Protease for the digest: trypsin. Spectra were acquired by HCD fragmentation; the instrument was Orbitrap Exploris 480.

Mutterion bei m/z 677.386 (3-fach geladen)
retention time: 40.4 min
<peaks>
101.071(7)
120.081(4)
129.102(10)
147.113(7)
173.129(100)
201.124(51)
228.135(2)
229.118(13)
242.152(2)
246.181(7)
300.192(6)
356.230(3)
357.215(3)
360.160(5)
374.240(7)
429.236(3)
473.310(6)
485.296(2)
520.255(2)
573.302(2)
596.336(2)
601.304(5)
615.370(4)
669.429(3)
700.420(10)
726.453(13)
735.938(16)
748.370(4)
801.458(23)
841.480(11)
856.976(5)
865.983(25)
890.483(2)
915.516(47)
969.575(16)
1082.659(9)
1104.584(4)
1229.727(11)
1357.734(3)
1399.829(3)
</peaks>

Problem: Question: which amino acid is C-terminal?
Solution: K, lysine.

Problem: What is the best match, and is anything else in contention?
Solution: TVVEMAGLFIKDGPVVQVK
Estimated probability: 0.99
Alternatives: none found

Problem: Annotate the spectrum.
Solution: {"101.071": "immonium Q", "120.081": "immonium F", "129.102": "y1-H2O", "147.113": "y1", "173.129": "a2", "201.124": "b2", "228.135": "internal VQ", "229.118": "internal VE", "242.152": "internal AGL", "246.181": "y2", "300.192": "b3", "356.230": "y3-H2O", "357.215": "y3-NH3", "360.160": "internal VEM", "374.240": "y3", "429.236": "b4", "473.310": "y4", "485.296": "y9 2+", "615.370": "y11 2+", "669.429": "y6", "700.420": "y13 2+", "726.453": "y7", "735.938": "y14 2+", "801.458": "y15 2+", "841.480": "y8", "856.976": "y16-H2O 2+", "865.983": "y16 2+", "915.516": "y17 2+", "969.575": "y9", "1082.659": "y10", "1229.727": "y11", "1399.829": "y13"}

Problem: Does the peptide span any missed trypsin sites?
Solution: 1 skipped, after K11.